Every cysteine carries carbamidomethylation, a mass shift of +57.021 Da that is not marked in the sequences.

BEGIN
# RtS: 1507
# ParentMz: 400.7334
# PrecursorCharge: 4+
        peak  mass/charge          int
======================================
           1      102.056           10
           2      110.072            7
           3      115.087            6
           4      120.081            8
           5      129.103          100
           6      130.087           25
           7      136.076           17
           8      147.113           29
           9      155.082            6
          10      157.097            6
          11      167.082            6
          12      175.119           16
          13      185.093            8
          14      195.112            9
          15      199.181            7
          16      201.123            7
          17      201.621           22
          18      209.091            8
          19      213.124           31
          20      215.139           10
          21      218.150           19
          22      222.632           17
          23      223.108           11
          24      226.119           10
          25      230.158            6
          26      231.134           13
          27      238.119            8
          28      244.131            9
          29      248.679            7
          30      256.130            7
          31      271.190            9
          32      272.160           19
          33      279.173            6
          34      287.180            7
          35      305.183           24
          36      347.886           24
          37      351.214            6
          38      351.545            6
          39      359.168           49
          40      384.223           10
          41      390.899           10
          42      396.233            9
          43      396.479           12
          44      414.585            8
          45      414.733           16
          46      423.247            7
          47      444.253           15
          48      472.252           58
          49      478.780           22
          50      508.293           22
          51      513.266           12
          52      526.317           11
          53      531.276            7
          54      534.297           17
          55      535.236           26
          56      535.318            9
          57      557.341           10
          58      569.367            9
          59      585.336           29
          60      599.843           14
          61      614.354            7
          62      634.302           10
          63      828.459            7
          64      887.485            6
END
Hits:
* SRDLIKDKIEPSAK, 99%
Mods: none
Molecular formula: C69H122N20O23
Calculated mass: 1598.8992 Da
Explained intensity: 62%
Cleavages seen: 11 of 13
Residues whose order the peaks leave open: S1-D3
Matched peaks:
y1	147.113
y2	218.150
y3	305.183
y4++	201.621
y5	531.276
y8	887.485
y9++	508.293
y11+++	414.585
b3	359.168
b4	472.252
b5	585.336
b7	828.459
b7++	414.733
b8++	478.780
b9++	535.318
b10++	599.843
y1-H2O	129.103
y1-NH3	130.087
y2-NH3	201.123
y4-H2O	384.223
y5-H2O	513.266
b9-H2O++	526.317
a5	557.341
precursor-H2O++++	396.233
precursor-NH3++++	396.479
PS-CO internal	157.097
PS-H2O internal	167.082
PS internal	185.093
PSA-H2O internal	238.119
KD internal	244.131
PSA internal	256.130
immonium E	102.056

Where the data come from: Sample source (organism): Homo sapiens. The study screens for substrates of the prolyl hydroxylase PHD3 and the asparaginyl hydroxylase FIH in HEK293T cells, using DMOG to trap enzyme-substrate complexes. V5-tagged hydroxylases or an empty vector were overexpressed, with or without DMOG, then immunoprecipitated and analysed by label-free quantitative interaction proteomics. Cleavage enzyme: trypsin. Fragmentation | HCD.